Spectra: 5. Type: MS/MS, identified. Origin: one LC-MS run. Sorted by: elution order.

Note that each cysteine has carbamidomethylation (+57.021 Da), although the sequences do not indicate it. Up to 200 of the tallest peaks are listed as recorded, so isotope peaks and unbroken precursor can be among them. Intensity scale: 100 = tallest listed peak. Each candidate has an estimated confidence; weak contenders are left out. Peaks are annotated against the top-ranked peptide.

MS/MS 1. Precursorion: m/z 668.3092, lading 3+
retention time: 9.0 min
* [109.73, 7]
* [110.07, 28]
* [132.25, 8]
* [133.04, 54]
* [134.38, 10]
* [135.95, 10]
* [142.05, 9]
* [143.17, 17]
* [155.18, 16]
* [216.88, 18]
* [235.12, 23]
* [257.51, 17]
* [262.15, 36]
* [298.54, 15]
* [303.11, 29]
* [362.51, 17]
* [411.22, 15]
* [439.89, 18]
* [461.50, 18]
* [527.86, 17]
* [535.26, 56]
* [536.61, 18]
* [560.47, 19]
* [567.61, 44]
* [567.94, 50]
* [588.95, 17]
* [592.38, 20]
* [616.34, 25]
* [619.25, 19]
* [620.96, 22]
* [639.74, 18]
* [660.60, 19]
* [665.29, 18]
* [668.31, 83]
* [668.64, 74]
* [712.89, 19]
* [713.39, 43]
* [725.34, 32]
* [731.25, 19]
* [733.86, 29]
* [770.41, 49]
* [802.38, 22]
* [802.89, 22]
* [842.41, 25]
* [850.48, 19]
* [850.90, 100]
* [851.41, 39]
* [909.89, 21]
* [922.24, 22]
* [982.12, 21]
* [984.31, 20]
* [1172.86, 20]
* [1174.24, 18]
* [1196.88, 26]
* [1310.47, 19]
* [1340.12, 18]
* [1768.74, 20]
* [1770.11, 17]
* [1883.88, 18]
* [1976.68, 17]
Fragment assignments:
y2 +SR: 262.15
y5 +PKE: 616.34
y6 +P: 713.39
y7 +G: 770.41
y13++: 733.86
y14++ +H: 802.38
y15++ +P: 850.90
b3 +AAC: 303.11
b6 +PHQ: 665.29
y13-NH3++: 725.34
parent+++: 668.31
imm H: 110.07
imm C(cam): 133.04
y15++ isotope: 851.41
Best match: AACPHQESQSHGPPKESR, 90%
Modifications: only the fixed ones | Molecular formula: C81H127N29O29S | Theoretical neutral mass: 2001.9075 Da | Error: -0.9 ppm | Bond coverage: 8 of 17 | Order not fixed by the main ion series: A1-C3, E7-H11, P14-E16, S17-R18

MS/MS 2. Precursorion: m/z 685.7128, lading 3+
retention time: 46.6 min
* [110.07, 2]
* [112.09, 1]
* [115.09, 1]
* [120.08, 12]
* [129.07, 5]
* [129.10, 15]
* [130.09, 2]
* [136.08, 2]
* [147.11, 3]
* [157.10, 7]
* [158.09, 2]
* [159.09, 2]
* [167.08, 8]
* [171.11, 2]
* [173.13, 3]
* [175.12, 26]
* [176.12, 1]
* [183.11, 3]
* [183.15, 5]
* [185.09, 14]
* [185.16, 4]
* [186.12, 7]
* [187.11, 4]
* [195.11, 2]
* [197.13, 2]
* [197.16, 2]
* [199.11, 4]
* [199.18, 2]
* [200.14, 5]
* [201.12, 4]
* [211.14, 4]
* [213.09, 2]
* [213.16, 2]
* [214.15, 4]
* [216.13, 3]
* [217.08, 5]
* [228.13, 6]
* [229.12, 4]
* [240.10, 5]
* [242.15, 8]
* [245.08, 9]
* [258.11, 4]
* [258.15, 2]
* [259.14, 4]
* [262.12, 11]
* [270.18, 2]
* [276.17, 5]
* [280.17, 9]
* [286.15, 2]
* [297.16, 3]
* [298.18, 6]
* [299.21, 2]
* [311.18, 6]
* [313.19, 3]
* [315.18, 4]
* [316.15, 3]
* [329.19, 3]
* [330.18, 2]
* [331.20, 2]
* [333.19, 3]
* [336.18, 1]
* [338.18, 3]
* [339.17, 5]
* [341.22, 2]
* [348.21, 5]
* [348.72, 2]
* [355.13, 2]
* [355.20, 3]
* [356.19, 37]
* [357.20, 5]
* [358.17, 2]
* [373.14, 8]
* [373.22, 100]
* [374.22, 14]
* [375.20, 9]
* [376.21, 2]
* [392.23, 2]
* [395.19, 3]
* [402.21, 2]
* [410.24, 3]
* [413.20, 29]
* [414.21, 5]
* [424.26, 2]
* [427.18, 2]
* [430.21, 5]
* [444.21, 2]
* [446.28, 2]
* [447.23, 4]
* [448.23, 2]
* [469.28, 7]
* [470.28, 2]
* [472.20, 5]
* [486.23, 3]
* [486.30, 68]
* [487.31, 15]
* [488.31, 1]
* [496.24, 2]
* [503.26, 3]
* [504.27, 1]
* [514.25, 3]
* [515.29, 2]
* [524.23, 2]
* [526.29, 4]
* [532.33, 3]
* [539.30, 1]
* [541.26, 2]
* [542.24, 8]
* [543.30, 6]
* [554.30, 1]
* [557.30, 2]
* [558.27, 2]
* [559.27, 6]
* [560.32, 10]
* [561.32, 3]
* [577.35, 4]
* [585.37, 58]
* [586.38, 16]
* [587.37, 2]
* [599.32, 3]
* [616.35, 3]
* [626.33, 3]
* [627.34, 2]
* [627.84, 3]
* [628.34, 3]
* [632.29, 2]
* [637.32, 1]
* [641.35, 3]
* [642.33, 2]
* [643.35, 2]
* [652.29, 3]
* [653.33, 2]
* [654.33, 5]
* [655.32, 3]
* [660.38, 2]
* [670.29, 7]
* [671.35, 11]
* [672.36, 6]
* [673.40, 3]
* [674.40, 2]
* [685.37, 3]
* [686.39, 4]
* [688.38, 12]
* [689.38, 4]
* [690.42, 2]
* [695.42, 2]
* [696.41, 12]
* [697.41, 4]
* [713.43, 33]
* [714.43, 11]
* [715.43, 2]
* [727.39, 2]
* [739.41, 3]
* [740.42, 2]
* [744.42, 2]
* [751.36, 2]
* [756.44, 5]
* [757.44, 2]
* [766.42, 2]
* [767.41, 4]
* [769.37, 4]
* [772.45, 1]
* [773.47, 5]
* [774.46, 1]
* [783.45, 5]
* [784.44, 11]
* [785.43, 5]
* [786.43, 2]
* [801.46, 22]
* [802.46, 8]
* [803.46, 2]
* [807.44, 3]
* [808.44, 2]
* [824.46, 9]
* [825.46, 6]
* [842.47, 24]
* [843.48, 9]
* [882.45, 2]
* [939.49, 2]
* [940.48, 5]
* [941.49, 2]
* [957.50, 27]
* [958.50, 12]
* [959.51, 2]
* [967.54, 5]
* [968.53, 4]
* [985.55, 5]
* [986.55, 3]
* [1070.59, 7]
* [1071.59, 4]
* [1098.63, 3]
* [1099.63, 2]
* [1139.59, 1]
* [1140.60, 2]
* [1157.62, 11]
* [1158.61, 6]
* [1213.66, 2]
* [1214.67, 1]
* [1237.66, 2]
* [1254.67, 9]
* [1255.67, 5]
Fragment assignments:
y1 +R: 175.12
y2 +T: 276.17
y3 +P: 373.22
y3++: 187.11
y4 +I: 486.30
y5 +V: 585.37
y6 +Q: 713.43
y7 +E: 842.47
y8 +D: 957.50
y9 +L: 1070.59
y10 +S: 1157.62
y11 +P: 1254.67
y11++: 627.84
b2 +GK: 186.12
b3 +F: 333.19
b4 +N: 447.23
b5 +L: 560.32
b6 +Q: 688.38
b7 +L: 801.46
b9 +PS: 985.55
b10 +L: 1098.63
b11 +D: 1213.66
y1-NH3: 158.09
y2-H2O: 258.15
y2-NH3: 259.14
y3-NH3: 356.19
y4-NH3: 469.28
y6-H2O: 695.42
y6-NH3: 696.41
y6-H2O++: 348.21
y7-H2O: 824.46
y8-H2O: 939.49
y8-NH3: 940.48
y10-NH3: 1140.60
b3-H2O: 315.18
b4-NH3: 430.21
b5-NH3: 543.30
b6-NH3: 671.35
b6-NH3++: 336.18
b7-H2O: 783.45
b7-NH3: 784.44
b7-H2O++: 392.23
b9-H2O: 967.54
a5: 532.33
a7: 773.47
internal PS-CO: 157.10
internal PS-H2O: 167.08
internal PT-CO: 171.11
internal SL-CO: 173.13
internal SL-H2O: 183.11
internal LP-CO: 183.15
internal PS: 185.09
internal VI-CO: 185.16
internal PT: 199.11
internal NL-CO: 200.14
internal SL: 201.12
internal LP: 211.14
internal VI: 213.16
internal LQ-CO: 214.15
internal DE-CO: 217.08
internal NL: 228.13
internal LD: 229.12
internal EQ-H2O: 240.10
internal LQ: 242.15
internal DE: 245.08
internal EQ: 258.11
internal FN: 262.12
internal LPS-H2O: 280.17
internal LPS: 298.18
internal SLD: 316.15
internal QVI: 341.22
internal FNL: 375.20
internal PSLD: 413.20
internal DEQV: 472.20
internal FNLQ: 503.26
imm R-NH3: 112.09
imm F: 120.08
y1 isotope: 176.12
y6-H2O++ isotope: 348.72
y3-NH3 isotope: 357.20
y3 isotope: 374.22
internal FNL isotope: 376.21
internal PSLD isotope: 414.21
b4 isotope: 448.23
y4 isotope: 487.31
y4 2nd isotope: 488.31
y5 isotope: 586.38
y5 2nd isotope: 587.37
y11++ isotope: 628.34
b6-NH3 isotope: 672.36
b6 isotope: 689.38
y6-NH3 isotope: 697.41
y6 isotope: 714.43
b7 isotope: 802.46
b7 2nd isotope: 803.46
y7-H2O isotope: 825.46
y7 isotope: 843.48
y8-NH3 isotope: 941.49
y8 isotope: 958.50
y8 2nd isotope: 959.51
b9-H2O isotope: 968.53
b9 isotope: 986.55
y9 isotope: 1071.59
b10 isotope: 1099.63
y10 isotope: 1158.61
b11 isotope: 1214.67
y11 isotope: 1255.67
Best match: GKFNLQLPSLDEQVIPTR, 99%
Modifications: none | Molecular formula: C92H151N25O28 | Theoretical neutral mass: 2054.1160 Da | Error: +0.3 ppm | Bond coverage: 16 of 17 | Order not fixed by the main ion series: G1-K2

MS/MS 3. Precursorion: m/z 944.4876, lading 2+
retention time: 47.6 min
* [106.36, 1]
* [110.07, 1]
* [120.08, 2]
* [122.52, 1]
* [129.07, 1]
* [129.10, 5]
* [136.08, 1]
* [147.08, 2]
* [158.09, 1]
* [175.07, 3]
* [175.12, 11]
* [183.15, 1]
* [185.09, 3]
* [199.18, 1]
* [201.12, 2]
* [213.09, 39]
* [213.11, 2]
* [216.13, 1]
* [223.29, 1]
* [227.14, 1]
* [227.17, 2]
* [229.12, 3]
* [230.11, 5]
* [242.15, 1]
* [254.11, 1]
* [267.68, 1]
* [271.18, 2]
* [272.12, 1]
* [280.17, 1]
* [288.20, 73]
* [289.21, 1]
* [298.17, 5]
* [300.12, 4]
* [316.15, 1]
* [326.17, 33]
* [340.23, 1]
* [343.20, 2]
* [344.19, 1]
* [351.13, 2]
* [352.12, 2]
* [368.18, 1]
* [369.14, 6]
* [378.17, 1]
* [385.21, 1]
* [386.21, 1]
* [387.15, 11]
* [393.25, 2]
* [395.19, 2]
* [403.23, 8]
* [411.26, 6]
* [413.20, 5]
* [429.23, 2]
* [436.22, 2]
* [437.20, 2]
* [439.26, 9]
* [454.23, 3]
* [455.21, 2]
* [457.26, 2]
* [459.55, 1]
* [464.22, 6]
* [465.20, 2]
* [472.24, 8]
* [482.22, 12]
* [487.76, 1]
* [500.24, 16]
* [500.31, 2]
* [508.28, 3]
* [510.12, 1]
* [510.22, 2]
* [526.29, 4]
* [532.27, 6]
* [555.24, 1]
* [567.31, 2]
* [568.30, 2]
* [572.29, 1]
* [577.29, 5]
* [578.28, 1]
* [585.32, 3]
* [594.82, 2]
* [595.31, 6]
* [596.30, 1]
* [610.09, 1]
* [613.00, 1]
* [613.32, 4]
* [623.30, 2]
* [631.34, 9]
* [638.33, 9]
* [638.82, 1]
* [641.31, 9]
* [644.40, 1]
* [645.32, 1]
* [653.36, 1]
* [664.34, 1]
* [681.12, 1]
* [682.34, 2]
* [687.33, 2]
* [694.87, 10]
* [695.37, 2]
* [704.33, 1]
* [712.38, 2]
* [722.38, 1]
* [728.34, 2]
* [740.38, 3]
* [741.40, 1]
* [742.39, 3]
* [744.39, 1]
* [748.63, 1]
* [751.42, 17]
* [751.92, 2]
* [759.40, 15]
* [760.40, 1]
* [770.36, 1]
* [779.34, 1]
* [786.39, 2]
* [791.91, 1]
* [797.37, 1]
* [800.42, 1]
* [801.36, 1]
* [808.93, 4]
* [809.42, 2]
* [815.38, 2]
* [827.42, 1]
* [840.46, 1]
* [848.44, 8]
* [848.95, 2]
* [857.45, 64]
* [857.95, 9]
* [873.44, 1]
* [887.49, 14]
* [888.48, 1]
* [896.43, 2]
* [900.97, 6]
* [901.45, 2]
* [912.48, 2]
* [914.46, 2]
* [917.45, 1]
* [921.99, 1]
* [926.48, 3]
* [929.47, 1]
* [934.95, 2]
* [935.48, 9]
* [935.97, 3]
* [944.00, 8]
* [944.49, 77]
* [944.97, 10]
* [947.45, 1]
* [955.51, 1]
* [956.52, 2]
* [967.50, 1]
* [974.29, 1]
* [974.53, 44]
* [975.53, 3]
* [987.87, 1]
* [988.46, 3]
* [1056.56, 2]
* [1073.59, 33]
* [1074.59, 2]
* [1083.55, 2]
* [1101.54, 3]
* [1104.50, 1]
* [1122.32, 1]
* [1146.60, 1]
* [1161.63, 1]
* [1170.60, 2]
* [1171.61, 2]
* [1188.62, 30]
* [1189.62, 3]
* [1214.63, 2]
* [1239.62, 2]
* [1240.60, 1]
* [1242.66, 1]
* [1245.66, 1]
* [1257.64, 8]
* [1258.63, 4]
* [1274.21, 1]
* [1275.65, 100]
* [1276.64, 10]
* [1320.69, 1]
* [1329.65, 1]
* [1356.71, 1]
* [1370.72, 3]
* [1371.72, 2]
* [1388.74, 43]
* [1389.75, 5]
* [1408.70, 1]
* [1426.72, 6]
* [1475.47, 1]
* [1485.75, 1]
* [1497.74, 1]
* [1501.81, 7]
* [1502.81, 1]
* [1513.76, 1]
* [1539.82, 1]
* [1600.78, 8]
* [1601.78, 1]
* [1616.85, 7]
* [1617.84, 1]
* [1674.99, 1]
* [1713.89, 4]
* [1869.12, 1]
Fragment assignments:
y1 +R: 175.12
y2 +L: 288.20
y3 +D: 403.23
y4 +E: 532.27
y5 +V: 631.34
y6 +Q: 759.40
y7 +K: 887.49
y8 +S: 974.53
y8++: 487.76
y9 +V: 1073.59
y10 +D: 1188.62
y11 +S: 1275.65
y11++: 638.33
y12 +L: 1388.74
y12++: 694.87
y13 +L: 1501.81
y13++: 751.42
y14 +D: 1616.85
y14++: 808.93
y15 +P: 1713.89
y15++: 857.45
y16++ +S: 900.97
b2 +SS: 175.07
b3 +P: 272.12
b4 +D: 387.15
b5 +L: 500.24
b6 +L: 613.32
b8 +SD: 815.38
b12: 1257.64
b13 +V: 1356.71
b14 +E: 1485.75
b15 +D: 1600.78
y1-NH3: 158.09
y2-NH3: 271.18
y3-NH3: 386.21
y6-H2O: 741.40
y8-H2O: 956.52
y9-NH3: 1056.56
y10-H2O: 1170.60
y11-NH3: 1258.63
y12-H2O: 1370.72
y14-NH3++: 800.42
y15-H2O++: 848.44
b3-H2O: 254.11
b4-H2O: 369.14
b5-H2O: 482.22
b6-H2O: 595.31
b7-H2O: 682.34
b8-H2O: 797.37
b9-H2O: 896.43
b12-H2O: 1239.62
b12-NH3: 1240.60
a2: 147.08
a5: 472.24
a6: 585.32
parent-H2O++: 935.48
parent++: 944.49
internal SP: 185.09
internal LL-CO: 199.18
internal LS: 201.12
internal PD: 213.09
internal SK: 216.13
internal LL: 227.17
internal DL: 229.12
internal SPD: 300.12
internal LSD: 316.15
internal PDL: 326.17
internal SPDL: 413.20
internal DLLS: 429.23
internal PDLL: 439.26
internal PDLLS: 526.29
internal PDLLSD: 641.31
y12++ isotope: 695.37
y13++ isotope: 751.92
y6 isotope: 760.40
y15-H2O++ isotope: 848.95
y15++ isotope: 857.95
parent-H2O++ isotope: 935.97
y8 isotope: 975.53
y9 isotope: 1074.59
y10-H2O isotope: 1171.61
y10 isotope: 1189.62
y12-H2O isotope: 1371.72
y12 isotope: 1389.75
y13 isotope: 1502.81
b15 isotope: 1601.78
Best match: SSPDLLSDVSKQVEDLR, 99%
Modifications: none | Molecular formula: C79H134N22O31 | Theoretical neutral mass: 1886.9585 Da | Error: +1.1 ppm | Bond coverage: 16 of 16 | Order not fixed by the main ion series: none

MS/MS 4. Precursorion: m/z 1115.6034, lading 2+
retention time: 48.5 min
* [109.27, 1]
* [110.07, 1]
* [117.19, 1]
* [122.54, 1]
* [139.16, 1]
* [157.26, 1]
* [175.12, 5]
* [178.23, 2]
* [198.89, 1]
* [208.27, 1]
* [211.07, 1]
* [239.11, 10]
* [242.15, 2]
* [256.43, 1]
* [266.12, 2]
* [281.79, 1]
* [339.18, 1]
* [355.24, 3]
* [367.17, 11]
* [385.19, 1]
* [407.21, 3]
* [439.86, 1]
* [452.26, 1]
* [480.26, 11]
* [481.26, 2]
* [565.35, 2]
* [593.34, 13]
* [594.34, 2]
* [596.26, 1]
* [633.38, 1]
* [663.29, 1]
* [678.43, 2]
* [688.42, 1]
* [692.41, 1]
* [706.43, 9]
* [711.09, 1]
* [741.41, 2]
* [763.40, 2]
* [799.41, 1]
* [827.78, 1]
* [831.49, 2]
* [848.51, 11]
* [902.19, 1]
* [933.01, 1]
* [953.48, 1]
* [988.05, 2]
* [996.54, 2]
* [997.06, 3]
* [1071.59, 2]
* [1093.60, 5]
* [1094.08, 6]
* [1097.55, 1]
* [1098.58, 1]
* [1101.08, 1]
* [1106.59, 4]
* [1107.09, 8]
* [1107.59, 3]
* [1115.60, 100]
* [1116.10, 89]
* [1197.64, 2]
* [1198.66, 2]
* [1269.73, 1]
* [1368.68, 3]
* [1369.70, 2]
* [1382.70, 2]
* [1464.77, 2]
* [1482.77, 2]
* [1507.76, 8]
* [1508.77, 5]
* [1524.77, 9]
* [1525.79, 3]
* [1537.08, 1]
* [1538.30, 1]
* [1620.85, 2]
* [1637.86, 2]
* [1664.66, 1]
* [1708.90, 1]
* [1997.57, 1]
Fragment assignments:
y1 +R: 175.12
y6: 848.51
y9 +FSD: 1197.64
y12 +PTE: 1524.77
y13 +L: 1637.86
y16++ +QLL: 996.54
b2 +TH: 239.11
b3 +Q: 367.17
b4 +L: 480.26
b5 +L: 593.34
b6 +L: 706.43
b12: 1382.70
y6-NH3: 831.49
y12-NH3: 1507.76
y13-NH3: 1620.85
y16-NH3++: 988.05
b6-H2O: 688.42
a3: 339.18
a5: 565.35
a6: 678.43
parent-H2O++: 1106.59
parent-NH3++: 1107.09
parent++: 1115.60
internal QL: 242.15
internal HQ: 266.12
internal QLL: 355.24
imm H: 110.07
b4 isotope: 481.26
b5 isotope: 594.34
parent-NH3++ isotope: 1107.59
parent++ isotope: 1116.10
y12-NH3 isotope: 1508.77
Best match: THQLLLPTEFSDYLRLQR, 90%
Modifications: none | Molecular formula: C101H160N28O29 | Theoretical neutral mass: 2229.1906 Da | Error: +0.7 ppm | Bond coverage: 8 of 17 | Order not fixed by the main ion series: T1-H2, P7-E9, F10-D12, Y13-Q17

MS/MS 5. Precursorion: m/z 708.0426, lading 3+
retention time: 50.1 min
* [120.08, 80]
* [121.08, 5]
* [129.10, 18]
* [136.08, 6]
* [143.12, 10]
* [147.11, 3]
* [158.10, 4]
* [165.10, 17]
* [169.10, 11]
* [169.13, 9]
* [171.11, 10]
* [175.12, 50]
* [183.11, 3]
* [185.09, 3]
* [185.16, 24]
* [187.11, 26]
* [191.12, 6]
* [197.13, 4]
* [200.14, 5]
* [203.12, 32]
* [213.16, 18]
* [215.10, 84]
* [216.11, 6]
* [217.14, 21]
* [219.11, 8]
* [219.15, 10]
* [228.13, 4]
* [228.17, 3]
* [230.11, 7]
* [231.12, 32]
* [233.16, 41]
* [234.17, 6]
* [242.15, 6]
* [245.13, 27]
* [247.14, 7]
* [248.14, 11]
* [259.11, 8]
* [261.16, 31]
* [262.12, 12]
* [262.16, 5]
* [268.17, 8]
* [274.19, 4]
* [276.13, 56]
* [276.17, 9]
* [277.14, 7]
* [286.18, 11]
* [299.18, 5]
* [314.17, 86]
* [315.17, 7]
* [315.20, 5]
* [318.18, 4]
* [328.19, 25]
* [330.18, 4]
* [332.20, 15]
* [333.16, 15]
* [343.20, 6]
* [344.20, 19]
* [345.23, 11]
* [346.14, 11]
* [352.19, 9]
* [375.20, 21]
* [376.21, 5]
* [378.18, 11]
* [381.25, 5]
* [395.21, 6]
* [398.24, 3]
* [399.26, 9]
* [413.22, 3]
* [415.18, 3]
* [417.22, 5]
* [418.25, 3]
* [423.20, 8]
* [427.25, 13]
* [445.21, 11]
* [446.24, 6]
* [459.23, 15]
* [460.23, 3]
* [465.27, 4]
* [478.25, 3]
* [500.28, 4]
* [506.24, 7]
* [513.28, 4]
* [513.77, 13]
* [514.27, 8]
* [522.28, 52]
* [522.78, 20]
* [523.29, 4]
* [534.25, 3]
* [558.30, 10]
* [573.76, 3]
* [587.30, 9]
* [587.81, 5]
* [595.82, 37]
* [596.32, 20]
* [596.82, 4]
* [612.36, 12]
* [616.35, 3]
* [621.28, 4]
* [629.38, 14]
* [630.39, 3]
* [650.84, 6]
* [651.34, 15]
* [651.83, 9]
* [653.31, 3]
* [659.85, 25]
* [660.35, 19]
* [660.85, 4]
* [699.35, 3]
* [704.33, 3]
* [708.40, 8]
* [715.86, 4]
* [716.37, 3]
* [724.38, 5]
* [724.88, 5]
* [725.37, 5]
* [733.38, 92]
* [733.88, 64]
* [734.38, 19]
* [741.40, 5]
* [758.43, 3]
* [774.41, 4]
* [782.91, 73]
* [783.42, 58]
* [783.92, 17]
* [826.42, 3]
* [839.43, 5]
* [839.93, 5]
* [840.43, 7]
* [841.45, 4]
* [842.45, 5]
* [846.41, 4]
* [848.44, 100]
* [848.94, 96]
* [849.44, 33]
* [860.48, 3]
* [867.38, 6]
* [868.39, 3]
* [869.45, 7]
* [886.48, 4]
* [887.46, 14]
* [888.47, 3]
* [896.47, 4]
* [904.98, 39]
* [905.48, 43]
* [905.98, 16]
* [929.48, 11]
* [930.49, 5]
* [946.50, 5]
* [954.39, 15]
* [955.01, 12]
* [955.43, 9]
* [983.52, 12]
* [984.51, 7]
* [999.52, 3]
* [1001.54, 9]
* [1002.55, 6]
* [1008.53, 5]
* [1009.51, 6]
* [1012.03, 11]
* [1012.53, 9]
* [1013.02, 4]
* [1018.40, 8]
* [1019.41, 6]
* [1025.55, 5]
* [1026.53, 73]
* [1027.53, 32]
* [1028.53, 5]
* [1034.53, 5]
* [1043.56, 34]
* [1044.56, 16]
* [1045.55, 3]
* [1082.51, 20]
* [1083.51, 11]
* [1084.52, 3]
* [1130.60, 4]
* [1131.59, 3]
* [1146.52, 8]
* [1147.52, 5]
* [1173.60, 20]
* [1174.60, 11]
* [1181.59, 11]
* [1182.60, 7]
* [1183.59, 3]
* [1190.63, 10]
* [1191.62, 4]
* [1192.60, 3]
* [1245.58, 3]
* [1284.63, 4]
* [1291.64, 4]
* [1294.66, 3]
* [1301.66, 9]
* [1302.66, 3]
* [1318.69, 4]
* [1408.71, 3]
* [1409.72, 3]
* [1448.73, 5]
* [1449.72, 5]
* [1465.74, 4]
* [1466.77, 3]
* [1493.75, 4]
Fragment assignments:
y1 +R: 175.12
y2 +V: 274.19
y3 +A: 345.23
y5 +QR: 629.38
y6 +E: 758.43
y8 +ST: 946.50
y9 +P: 1043.56
y9++: 522.28
y10 +F: 1190.63
y10++: 595.82
y11 +Q: 1318.69
y11++: 659.85
y12++ +F: 733.38
y13++ +V: 782.91
y14++ +M: 848.44
y15++ +I: 904.98
y17++ +DV: 1012.03
b2 +VD: 215.10
b3 +V: 314.17
b4 +I: 427.25
b5 +M: 558.30
b13: 1493.75
y5-NH3: 612.36
y6-NH3: 741.40
y7-NH3: 842.45
y8-NH3: 929.48
y9-H2O: 1025.55
y9-NH3: 1026.53
y9-H2O++: 513.28
y9-NH3++: 513.77
y10-NH3: 1173.60
y10-NH3++: 587.30
y11-NH3: 1301.66
y11-H2O++: 650.84
y11-NH3++: 651.34
y12-NH3: 1448.73
y12-H2O++: 724.38
y13-NH3++: 774.41
y14-H2O++: 839.43
y15-NH3++: 896.47
a2: 187.11
a3: 286.18
a4: 399.26
a13: 1465.74
internal AV-CO: 143.12
internal AV: 171.11
internal PS: 185.09
internal VI-CO: 185.16
internal MV-CO: 203.12
internal VI: 213.16
internal IM-CO: 217.14
internal VF-CO: 219.15
internal MV: 231.12
internal IM: 245.13
internal VF: 247.14
internal FQ-CO: 248.14
internal FQ: 276.13
internal DVI: 328.19
internal VIM: 344.20
internal VFQ: 375.20
internal MVF: 378.18
internal PSTE: 415.18
internal FQF: 423.20
internal DVIM: 459.23
internal MVFQ: 506.24
imm F: 120.08
imm F isotope: 121.08
b2 isotope: 216.11
internal FQ isotope: 277.14
b3 isotope: 315.17
internal VFQ isotope: 376.21
internal DVIM isotope: 460.23
y9-NH3++ isotope: 514.27
y9++ isotope: 522.78
y9++ 2nd isotope: 523.29
y10++ isotope: 596.32
y10++ 2nd isotope: 596.82
y5 isotope: 630.39
y11-NH3++ isotope: 651.83
y11++ isotope: 660.35
y11++ 2nd isotope: 660.85
y12-H2O++ isotope: 724.88
y12-H2O++ 2nd isotope: 725.37
y12++ isotope: 733.88
y12++ 2nd isotope: 734.38
y13++ isotope: 783.42
y13++ 2nd isotope: 783.92
y14-H2O++ isotope: 839.93
y14-H2O++ 2nd isotope: 840.43
y14++ isotope: 848.94
y14++ 2nd isotope: 849.44
y15++ isotope: 905.48
y15++ 2nd isotope: 905.98
y17++ isotope: 1012.53
y17++ 2nd isotope: 1013.02
y9-NH3 isotope: 1027.53
y9-NH3 2nd isotope: 1028.53
y9 isotope: 1044.56
y9 2nd isotope: 1045.55
y10-NH3 isotope: 1174.60
y10 isotope: 1191.62
y11-NH3 isotope: 1302.66
Best match: VDVIMVFQFPSTEQRAVR, 99%
Modifications: none | Molecular formula: C95H152N26O27S | Theoretical neutral mass: 2121.1041 Da | Error: +0.9 ppm | Bond coverage: 15 of 17 | Order not fixed by the main ion series: S11-T12, Q14-R15

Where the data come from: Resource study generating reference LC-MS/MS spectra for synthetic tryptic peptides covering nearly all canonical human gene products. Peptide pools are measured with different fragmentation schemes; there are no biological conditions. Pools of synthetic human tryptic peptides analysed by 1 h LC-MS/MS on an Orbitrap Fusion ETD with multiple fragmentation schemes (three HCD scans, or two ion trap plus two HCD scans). Conditions of this sample: run type: standard. Fragmentation technique: HCD. Material: synthetic peptides.